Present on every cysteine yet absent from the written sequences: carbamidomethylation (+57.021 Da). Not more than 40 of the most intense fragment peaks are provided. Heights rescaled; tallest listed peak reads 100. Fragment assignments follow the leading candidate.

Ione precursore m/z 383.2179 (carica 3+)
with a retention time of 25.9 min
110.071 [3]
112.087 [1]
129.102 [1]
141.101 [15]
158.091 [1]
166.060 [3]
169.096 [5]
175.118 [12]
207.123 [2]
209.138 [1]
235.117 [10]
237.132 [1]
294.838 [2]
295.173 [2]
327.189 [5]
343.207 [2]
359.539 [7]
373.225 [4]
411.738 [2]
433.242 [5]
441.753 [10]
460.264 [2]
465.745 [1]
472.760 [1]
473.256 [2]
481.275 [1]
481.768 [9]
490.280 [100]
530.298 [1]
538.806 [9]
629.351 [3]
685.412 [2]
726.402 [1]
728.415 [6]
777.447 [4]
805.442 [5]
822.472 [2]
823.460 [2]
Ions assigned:
y1 175.118
y3 343.207
y4 490.280
y6^2 373.225
y7^2 441.753
y7^3 294.838
y8^3 327.189
y9^2 538.806
y9^3 359.539
b2 169.096
b7 805.442
y1-NH3 158.091
y5-NH3 629.351
y6-NH3 728.415
y7-NH3^2 433.242
y8-NH3^2 481.768
y9-NH3^2 530.298
a2 141.101
a7 777.447
PH-CO internal 207.123
HV-CO internal 209.138
PH internal 235.117
HV internal 237.132
imm. H 110.071
imm. R-NH3 112.087
Suggested sequence: APPHVRFPAR (confident, 99%)
Calculated monoisotopic mass: 1146.6410 Da | Share of listed intensity explained: 91% | Species: Homo sapiens

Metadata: In terms of species, the sample is from Homo sapiens. Protein digestion was performed with trypsin. Note that fragmentation was by HCD.